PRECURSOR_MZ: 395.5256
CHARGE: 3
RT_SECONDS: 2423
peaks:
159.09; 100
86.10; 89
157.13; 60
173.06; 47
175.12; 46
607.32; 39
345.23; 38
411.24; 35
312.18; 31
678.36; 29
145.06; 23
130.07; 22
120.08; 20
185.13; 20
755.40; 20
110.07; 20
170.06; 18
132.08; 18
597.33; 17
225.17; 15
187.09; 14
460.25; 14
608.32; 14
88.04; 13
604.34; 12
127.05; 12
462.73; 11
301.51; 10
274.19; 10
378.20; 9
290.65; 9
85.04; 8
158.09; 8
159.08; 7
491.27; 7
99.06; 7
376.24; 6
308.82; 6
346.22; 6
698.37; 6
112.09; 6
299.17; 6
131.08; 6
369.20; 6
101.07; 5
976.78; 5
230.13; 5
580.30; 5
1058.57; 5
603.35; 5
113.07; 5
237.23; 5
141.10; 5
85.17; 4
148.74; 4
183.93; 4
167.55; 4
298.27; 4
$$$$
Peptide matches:
1. DGAWGTWVHR, probability 0.99
Monoisotopic mass: 1183.5523 Da
Backbone bonds with an ion: 7 of 9
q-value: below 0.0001
Protein's organism: Streptomyces peucetius
Annotated peaks:
88.04,a1
110.07,immonium H
112.09,immonium R-NH3
131.08,int. GT-CO
145.06,a2
158.09,y1-NH3
159.08,int. GT
159.09,immonium W
173.06,b2
175.12,y1
290.65,y4-NH3(2+)
299.17,y4(2+)
312.18,y2
369.20,y6-H2O(2+)
378.20,y6(2+)
411.24,y3
462.73,y7-NH3(2+)
580.30,y4-NH3
597.33,y4
698.37,y5
755.40,y6

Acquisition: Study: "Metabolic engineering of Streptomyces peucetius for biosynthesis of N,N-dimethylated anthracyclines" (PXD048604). Species sampled: Streptomyces peucetius subsp. caesius. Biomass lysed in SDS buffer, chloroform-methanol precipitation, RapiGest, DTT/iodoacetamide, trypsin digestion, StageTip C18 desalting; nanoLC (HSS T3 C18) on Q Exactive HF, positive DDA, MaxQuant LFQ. The digest was prepared with trypsin. Instrument: Q Exactive HF, HCD.